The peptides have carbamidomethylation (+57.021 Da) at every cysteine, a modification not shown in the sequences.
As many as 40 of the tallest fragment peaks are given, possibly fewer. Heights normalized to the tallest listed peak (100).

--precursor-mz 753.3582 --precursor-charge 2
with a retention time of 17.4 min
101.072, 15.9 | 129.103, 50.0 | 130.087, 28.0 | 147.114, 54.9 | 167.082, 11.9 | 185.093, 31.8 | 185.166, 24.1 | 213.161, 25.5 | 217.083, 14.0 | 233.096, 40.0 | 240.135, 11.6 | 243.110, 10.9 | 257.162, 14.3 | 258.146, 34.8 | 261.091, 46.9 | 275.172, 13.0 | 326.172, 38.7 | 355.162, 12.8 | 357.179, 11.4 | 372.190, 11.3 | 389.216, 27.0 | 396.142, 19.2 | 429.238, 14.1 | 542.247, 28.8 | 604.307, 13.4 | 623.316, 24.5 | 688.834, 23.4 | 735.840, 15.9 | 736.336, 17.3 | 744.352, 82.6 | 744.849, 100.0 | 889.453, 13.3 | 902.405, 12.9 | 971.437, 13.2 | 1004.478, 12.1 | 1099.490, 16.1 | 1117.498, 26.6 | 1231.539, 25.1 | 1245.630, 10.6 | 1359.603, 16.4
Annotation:
147.114 y1
275.172 y2
389.216 y3
604.307 y5
889.453 y7
1004.478 y8
1245.630 y10
623.316 y10^2
688.834 y11^2
261.091 b2
902.405 b7
1117.498 b9
1231.539 b10
1359.603 b11
129.103 y1-18
130.087 y1-17
257.162 y2-18
258.146 y2-17
372.190 y3-17
971.437 b8-18
1099.490 b9-18
233.096 a2
744.352 p-18^2
744.849 p-17^2
217.083 internal ES
243.110 internal QN
357.179 internal LQD
101.072 Q immonium
Best match: EMLQDRESQNQK
Reliability: 0.99
Other contenders: none in contention
Modifications: none | Share of listed intensity explained: 75% | Backbone bonds with an ion: 8 of 11 | Source protein: LIM domain only protein 7 (LMO7, Q8WWI1) | Location: 783-794 | Organism: Homo sapiens | Precursor neutral mass: 1504.702 Da | Order taken from the database: L3-Q4, R6-E7, S8-Q9

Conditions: Sampled organism(s): Homo sapiens. The sample: method: Q Exactive, LC-MS/MS. The peptides result from digestion with trypsin. Fragmentation = HCD.